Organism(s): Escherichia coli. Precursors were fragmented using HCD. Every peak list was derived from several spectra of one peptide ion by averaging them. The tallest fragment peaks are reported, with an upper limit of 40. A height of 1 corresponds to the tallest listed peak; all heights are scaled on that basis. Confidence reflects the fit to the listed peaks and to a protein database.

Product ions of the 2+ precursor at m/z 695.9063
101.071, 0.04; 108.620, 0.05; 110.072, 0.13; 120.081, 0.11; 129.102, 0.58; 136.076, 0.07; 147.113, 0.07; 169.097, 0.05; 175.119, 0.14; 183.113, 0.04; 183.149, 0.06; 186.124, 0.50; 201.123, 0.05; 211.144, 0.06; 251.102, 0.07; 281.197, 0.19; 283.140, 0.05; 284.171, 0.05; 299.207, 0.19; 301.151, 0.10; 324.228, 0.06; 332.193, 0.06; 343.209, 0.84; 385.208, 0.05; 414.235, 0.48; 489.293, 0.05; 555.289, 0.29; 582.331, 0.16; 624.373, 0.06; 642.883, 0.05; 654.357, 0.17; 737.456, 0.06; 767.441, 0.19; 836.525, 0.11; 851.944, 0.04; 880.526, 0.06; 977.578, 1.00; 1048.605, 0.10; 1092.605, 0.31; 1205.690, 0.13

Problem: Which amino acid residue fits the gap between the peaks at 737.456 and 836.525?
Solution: They sit 99.069 apart, and that matches valine (V) (residue mass 99.068).

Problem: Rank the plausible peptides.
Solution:
  GKIDPILVPDPAR 99%

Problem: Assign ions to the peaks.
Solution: 169.097 b2-NH3, 175.119 y1, 183.149 int PI-CO, 186.124 b2, 211.144 int PI, 281.197 b3-H2O, 299.207 b3, 324.228 int PIL, 343.209 y3, 414.235 b4, 489.293 y9 2+, 555.289 y5, 624.373 b6, 654.357 y6, 737.456 b7, 767.441 y7, 836.525 b8, 880.526 y8, 977.578 y9, 1048.605 b10, 1092.605 y10, 1205.690 y11

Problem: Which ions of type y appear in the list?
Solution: y1, y3, y5, y6, y7, y8, y9, y10 and y11.

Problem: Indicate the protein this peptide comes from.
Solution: UDP-N-acetylmuramate--L-alanine ligase (murC, P17952), residues 433 to 445.